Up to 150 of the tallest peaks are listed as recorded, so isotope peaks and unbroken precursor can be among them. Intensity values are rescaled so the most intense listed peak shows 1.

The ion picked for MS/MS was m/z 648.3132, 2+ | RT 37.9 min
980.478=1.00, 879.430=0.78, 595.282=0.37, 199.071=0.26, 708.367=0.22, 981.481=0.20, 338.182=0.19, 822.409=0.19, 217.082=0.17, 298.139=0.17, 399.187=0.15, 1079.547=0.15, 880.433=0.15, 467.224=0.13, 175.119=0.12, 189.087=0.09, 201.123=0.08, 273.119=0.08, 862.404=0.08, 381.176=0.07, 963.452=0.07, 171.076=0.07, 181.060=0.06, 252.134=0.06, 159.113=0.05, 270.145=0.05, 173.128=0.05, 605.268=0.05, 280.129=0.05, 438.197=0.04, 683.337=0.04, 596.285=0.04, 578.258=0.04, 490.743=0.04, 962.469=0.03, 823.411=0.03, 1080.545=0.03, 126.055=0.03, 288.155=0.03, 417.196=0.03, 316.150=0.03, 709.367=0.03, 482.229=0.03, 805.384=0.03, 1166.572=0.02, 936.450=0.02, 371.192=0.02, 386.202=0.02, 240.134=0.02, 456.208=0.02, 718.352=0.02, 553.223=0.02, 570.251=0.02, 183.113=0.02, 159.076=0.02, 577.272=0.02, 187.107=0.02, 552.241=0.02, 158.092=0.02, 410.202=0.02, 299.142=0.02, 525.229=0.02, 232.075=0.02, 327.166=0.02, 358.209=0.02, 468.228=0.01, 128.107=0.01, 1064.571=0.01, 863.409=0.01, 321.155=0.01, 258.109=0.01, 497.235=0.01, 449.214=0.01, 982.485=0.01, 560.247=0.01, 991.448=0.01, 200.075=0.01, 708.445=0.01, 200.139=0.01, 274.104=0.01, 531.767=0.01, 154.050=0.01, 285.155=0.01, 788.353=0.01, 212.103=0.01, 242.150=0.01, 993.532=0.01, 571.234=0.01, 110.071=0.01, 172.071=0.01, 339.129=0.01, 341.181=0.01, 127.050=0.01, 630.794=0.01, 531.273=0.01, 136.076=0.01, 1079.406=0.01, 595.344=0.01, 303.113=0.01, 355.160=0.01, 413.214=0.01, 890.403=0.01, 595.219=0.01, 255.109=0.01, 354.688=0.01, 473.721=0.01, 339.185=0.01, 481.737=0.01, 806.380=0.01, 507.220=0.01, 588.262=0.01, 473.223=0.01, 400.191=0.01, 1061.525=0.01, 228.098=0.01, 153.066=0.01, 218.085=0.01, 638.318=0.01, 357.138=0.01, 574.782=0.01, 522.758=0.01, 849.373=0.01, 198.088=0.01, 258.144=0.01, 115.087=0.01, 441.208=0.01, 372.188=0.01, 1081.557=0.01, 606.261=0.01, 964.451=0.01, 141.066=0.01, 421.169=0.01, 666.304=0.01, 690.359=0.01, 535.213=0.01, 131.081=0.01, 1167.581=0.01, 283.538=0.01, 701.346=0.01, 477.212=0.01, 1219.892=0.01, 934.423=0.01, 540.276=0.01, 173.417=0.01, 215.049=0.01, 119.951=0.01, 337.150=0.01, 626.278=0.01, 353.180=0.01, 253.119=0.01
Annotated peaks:
ion	m/z
y1	175.119
y2	338.182
y3	467.224
y4	595.282
y5	708.367
y5++	354.688
y6	822.409
y7	879.430
y8	980.478
y8++	490.743
y9	1079.547
y9++	540.276
y10	1166.572
b2	217.082
b3	316.150
b4	417.196
b6	588.262
b7	701.346
y1-NH3	158.092
y2-NH3	321.155
y3-H2O	449.214
y4-H2O	577.272
y4-NH3	578.258
y5-H2O	690.359
y6-NH3	805.384
y7-NH3	862.404
y8-H2O	962.469
y8-NH3	963.452
y8-H2O++	481.737
y8-NH3++	482.229
y9-H2O++	531.273
y9-NH3++	531.767
y10-H2O++	574.782
b2-H2O	199.071
b3-H2O	298.139
b4-H2O	399.187
b5-H2O	456.208
b6-H2O	570.251
b6-NH3	571.234
b7-H2O	683.337
a2	189.087
a3	288.155
int(TG-CO)	131.081
int(TG-H2O)	141.066
int(TG)	159.076
int(SV-CO)	159.113
int(GN)	172.071
int(VT-CO)	173.128
int(VT-H2O)	183.113
int(SV)	187.107
int(VT)	201.123
int(VTG-H2O)	240.134
int(IQ)	242.150
int(TGN-H2O)	255.109
int(QE)	258.109
int(VTG)	258.144
int(TGN)	273.119
int(GNI)	285.155
int(IQE-H2O)	353.180
int(IQE)	371.192
int(VTGN)	372.188
int(TGNI)	386.202
int(GNIQ)	413.214
int(QEY)	421.169
imm Y	136.076
b2-H2O M+1	200.075
b2 M+1	218.085
b3-H2O M+1	299.142
y2 M+1	339.185
b4-H2O M+1	400.191
y3 M+1	468.228
y4 M+1	596.285
y5 M+1	709.367
y6-NH3 M+1	806.380
y6 M+1	823.411
y7-NH3 M+1	863.409
y7 M+1	880.433
y8-NH3 M+1	964.451
y8 M+1	981.481
y8 M+2	982.485
y9 M+1	1080.545
y9 M+2	1081.557
y10 M+1	1167.581
Peptide matches:
1. ESVTGNIQEYR	secure
Formula: C54H86N16O21 | Error: -2.7 ppm | Matched intensity: 84% | Bond coverage: 10 of 10 | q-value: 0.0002 | Protein match: BnaA09g43150D protein (BnaA09g43150D, Q6JV12) | Residues: 46-56 | Taxon: Brassica napus | Precursor neutral mass: 1294.612 Da | Order not shown by the fragments: none

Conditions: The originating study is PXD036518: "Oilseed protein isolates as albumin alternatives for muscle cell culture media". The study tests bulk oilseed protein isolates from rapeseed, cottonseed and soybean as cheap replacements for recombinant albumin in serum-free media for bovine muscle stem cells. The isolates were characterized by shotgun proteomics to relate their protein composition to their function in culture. Sample conditions: organism: Brassica napus; material: rapeseed protein isolate; extract: alkaline extraction, acid precipitation, soluble at pH 7.2, ultrafiltration 3 kDa. Digestion: trypsin. The fragmentation method was HCD, and the measurements were made on Orbitrap Exploris 480.